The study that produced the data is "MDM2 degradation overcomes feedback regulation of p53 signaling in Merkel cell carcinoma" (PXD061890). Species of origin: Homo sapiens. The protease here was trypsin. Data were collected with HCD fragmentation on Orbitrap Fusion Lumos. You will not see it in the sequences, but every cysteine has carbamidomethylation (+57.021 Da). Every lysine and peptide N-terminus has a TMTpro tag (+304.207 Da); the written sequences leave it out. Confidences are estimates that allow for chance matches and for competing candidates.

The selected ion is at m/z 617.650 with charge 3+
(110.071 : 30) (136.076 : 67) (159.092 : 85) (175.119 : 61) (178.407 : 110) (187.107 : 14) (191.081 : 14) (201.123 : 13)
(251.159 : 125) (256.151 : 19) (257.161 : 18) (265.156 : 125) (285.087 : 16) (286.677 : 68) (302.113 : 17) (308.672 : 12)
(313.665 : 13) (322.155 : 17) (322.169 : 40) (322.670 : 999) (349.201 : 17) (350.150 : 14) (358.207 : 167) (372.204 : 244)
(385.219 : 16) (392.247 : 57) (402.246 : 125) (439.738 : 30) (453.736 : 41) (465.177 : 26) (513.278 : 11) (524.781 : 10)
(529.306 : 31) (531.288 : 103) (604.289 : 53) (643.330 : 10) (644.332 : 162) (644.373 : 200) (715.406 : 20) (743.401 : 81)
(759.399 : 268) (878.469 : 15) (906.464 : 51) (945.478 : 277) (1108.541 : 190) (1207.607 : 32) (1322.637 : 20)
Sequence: SHDVYWDIEGAVR
Confidence in the match: 99%
Competing matches: -
PTMs: only the fixed ones
Elemental formula: C77[13C]7H124N20[15N]2O25
Calculated mass: 1849.9284 Da
Bonds covered: 10 of 12
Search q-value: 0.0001
Protein match: GPI-anchor transamidase component PIGS (PIGS, Q96S52)
Location: 240-252
Species: Homo sapiens
Residues whose order the peaks leave open: G10-V12
Ion assignments: H immonium at 110.071, Y immonium at 136.076, W immonium at 159.092, y1 at 175.119, b2-H2O²⁺ at 256.151, y2-NH3 at 257.161, b2²⁺ at 265.156, int(WD) at 302.113, b3-H2O²⁺ at 313.665, int(YW-CO) at 322.155, b3²⁺ at 322.670, int(YW) at 350.150, b4²⁺ at 372.204, y4-NH3 at 385.219, b1 at 392.247, y4 at 402.246, b5²⁺ at 453.736, int(YWD) at 465.177, y5-H2O at 513.278, b2 at 529.306, y5 at 531.288, b7²⁺ at 604.289, b3 at 644.332, y6 at 644.373, a4 at 715.406, b4 at 743.401, y7 at 759.399, a5 at 878.469, b5 at 906.464, y8 at 945.478, y9 at 1108.541, y10 at 1207.607, y11 at 1322.637